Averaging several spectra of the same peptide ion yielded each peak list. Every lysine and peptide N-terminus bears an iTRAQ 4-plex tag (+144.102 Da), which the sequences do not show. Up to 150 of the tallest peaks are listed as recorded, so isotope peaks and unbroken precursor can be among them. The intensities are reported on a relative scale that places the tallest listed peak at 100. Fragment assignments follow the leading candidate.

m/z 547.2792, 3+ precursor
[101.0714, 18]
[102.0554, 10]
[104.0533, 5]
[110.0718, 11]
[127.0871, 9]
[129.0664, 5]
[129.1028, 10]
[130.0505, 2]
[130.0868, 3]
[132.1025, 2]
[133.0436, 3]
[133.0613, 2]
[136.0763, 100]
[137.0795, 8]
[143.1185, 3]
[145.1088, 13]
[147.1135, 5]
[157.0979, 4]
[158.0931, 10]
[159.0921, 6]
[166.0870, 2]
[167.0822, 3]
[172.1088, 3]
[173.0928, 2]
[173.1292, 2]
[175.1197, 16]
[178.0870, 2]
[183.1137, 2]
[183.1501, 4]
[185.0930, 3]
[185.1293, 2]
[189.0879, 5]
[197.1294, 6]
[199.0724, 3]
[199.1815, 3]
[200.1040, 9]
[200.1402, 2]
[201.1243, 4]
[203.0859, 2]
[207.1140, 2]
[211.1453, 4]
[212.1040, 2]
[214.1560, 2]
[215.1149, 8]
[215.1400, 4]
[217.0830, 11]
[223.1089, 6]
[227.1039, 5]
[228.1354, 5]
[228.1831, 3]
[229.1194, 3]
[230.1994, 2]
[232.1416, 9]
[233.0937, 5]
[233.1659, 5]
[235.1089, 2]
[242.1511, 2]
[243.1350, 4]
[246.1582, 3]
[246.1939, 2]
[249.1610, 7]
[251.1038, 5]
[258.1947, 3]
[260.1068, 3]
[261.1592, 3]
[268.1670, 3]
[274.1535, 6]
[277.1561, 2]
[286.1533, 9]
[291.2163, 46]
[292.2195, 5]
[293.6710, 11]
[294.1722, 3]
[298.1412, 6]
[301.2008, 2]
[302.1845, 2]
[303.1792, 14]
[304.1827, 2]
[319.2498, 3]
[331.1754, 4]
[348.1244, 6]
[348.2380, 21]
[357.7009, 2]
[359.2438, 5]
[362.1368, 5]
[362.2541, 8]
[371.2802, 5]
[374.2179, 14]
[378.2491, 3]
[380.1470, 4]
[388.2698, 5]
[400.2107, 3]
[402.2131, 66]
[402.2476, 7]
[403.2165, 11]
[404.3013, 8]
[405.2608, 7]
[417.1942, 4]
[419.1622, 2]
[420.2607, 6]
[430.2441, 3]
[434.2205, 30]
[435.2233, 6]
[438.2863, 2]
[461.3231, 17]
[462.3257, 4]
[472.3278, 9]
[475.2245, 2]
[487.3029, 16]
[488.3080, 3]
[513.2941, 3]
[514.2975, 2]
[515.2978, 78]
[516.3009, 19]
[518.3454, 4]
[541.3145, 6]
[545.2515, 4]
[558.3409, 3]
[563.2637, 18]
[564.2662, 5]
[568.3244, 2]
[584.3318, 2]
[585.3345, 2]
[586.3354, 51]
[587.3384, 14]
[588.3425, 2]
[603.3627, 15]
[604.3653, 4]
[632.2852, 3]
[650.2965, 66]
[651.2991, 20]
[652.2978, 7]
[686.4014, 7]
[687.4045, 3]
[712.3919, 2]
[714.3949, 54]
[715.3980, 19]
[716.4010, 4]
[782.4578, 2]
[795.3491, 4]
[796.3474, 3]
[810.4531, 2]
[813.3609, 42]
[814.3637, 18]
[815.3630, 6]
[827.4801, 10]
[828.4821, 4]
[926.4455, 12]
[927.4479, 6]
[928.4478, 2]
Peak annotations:
175.1197  y1 +R
232.1416  y2 +G
303.1792  y3 +A
434.2205  y4 +M
563.2637  y5 +E
650.2965  y6 +S
813.3609  y7 +Y
926.4455  y8 +L
274.1535  b1 +E
331.1754  b2 +G
402.2131  b3 +A
515.2978  b4 +I
586.3354  b5 +A
714.3949  b6 +Q
827.4801  b7 +L
158.0931  y1-NH3
215.1149  y2-NH3
286.1533  y3-NH3
417.1942  y4-NH3
545.2515  y5-H2O
632.2852  y6-H2O
795.3491  y7-H2O
568.3244  b5-H2O
810.4531  b7-NH3
246.1582  a1
374.2179  a3
487.3029  a4
558.3409  a5
686.4014  a6
129.0664  internal-GA
172.1088  internal-AQ-CO
185.1293  internal-AI
189.0879  internal-SE-CO
199.0724  internal-SE-H2O
200.1040  internal-AQ
203.0859  internal-MA
214.1560  internal-QL-CO
217.0830  internal-SE
223.1089  internal-YS-CO
233.0937  internal-YS-H2O
242.1511  internal-QL
249.1610  internal-LY-CO
251.1038  internal-YS
260.1068  internal-MAG
277.1561  internal-LY
348.1244  internal-SEM
362.1368  internal-YSE-H2O
380.1470  internal-YSE
419.1622  internal-SEMA
101.0714  immonium Q
102.0554  immonium E
104.0533  immonium M
136.0763  immonium Y
145.1088  tag ion
137.0795  immonium Y+i
304.1827  y3+i
403.2165  b3+i
435.2233  y4+i
488.3080  a4+i
516.3009  b4+i
564.2662  y5+i
587.3384  b5+i
588.3425  b5+2i
651.2991  y6+i
652.2978  y6+2i
687.4045  a6+i
715.3980  b6+i
716.4010  b6+2i
796.3474  y7-H2O+i
814.3637  y7+i
815.3630  y7+2i
828.4821  b7+i
927.4479  y8+i
928.4478  y8+2i
What it could be: {"EGAIAQLYSEMAGR": 0.99}
Modifications: only the fixed ones; Chemical formula: C67[13C]3H114N19[15N]O23S; Share of listed intensity explained: 72%; Cleavages seen: 13 of 13

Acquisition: The sample was prepared from Plasmodium falciparum. Dissociation method: HCD.